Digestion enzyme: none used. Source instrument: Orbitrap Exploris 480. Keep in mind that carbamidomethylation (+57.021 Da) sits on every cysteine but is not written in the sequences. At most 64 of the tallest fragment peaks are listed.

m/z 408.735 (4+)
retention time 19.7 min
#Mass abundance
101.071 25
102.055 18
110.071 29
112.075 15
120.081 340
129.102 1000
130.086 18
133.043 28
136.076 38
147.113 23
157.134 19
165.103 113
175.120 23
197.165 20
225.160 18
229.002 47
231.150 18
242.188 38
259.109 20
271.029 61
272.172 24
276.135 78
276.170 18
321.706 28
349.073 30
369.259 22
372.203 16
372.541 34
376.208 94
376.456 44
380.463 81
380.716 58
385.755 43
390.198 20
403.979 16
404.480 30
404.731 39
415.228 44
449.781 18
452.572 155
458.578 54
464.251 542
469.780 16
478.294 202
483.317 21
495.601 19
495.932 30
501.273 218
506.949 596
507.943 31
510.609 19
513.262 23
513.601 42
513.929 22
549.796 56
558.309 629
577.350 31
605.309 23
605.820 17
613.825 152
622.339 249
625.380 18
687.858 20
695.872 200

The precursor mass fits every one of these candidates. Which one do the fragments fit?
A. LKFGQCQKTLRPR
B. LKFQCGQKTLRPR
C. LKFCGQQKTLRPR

B (LKFQCGQKTLRPR).

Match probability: 99%
Fragment annotation:
101.071 → imm. Q
120.081 → imm. F
133.043 → imm. C(cam)
175.120 → y1
225.160 → b2-NH3
242.188 → b2
272.172 → y2
276.135 → int. FQ
276.170 → int. KF
321.706 → y5^2
372.541 → y9^3
380.463 → y12^4
380.716 → y12^4 iso1
385.755 → y6^2
404.480 → precursor-NH3^4
404.731 → precursor-NH3^4 iso1
415.228 → y10^3
449.781 → y7^2
464.251 → y11^3
469.780 → y8-NH3^2
478.294 → y8^2
506.949 → y12^3
549.796 → y9-NH3^2
558.309 → y9^2
613.825 → y10-NH3^2
622.339 → y10^2
625.380 → y5-NH3
695.872 → y11^2